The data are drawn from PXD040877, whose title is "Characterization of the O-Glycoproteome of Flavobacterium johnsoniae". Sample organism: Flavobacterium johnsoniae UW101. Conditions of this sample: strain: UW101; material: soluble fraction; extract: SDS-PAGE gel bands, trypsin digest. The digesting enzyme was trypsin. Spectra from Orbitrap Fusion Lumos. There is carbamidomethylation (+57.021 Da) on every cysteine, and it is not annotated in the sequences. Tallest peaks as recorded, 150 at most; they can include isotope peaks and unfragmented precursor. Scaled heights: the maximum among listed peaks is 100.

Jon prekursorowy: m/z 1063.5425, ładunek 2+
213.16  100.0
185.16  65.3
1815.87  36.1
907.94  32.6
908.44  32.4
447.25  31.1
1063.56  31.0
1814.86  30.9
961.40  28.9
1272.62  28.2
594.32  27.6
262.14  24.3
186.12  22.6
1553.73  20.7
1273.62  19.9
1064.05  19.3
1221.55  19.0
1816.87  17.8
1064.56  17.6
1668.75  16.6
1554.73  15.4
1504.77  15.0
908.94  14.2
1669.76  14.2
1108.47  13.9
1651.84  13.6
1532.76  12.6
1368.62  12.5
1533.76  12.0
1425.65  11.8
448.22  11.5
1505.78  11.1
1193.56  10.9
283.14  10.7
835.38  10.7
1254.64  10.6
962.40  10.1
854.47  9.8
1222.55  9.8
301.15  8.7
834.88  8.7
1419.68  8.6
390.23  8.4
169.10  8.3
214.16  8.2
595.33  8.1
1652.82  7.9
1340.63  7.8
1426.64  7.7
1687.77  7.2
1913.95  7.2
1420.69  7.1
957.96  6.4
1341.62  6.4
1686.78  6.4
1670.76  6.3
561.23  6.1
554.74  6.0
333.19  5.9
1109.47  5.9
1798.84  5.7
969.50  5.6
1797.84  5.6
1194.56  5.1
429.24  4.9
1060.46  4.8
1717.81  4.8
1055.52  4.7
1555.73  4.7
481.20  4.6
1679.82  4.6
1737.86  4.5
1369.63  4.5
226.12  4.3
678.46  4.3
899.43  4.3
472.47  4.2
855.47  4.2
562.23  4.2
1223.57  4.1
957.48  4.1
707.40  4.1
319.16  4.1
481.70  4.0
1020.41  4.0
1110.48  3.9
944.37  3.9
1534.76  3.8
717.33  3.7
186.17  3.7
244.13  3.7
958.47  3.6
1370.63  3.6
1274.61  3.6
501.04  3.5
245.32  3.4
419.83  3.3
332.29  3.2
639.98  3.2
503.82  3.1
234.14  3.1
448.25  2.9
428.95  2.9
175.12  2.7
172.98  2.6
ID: VLVPANYDREDFIFGKDK - 0.99
PTMs: none
Molecular formula: C98H148N24O29
Precursor error: -6.6 ppm
Explained intensity: 60%
Bonds covered: 11 of 17
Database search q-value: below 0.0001
Source protein: NADH-quinone oxidoreductase subunit I (nuoI, A5FKJ9)
Protein's organism: Flavobacterium johnsoniae
Neutral mass: 2125.070 Da
Peaks accounted for: 169.10 int. PA | 185.16 a2 | 186.12 int. GK | 186.17 a2 13C | 213.16 b2 | 214.16 b2 13C | 244.13 y2-H2O | 262.14 y2 | 283.14 int. PAN | 301.15 int. GKD | 333.19 int. FGK | 390.23 y3 | 429.24 y4-H2O | 447.25 y4 | 448.22 int. FGKD | 561.23 int. PANYD | 562.23 int. PANYD 13C | 594.32 y5 | 595.33 y5 13C | 707.40 y6 | 717.33 int. PANYDR | 854.47 y7 | 855.47 y7 13C | 899.43 y15-NH3 2+ | 907.94 y15 2+ | 908.44 y15 2+ 13C | 908.94 y15 2+ 13C2 | 957.48 y16 2+ | 969.50 y8 | 1254.64 y10 | 1272.62 b11 | 1273.62 b11 13C | 1274.61 b11 13C2 | 1419.68 b12 | 1420.69 b12 13C | 1504.77 a13 | 1505.78 a13 13C | 1532.76 b13 | 1533.76 b13 13C | 1534.76 b13 13C2 | 1717.81 y14 | 1797.84 y15-NH3 | 1798.84 y15-NH3 13C | 1814.86 y15 | 1815.87 y15 13C | 1816.87 y15 13C2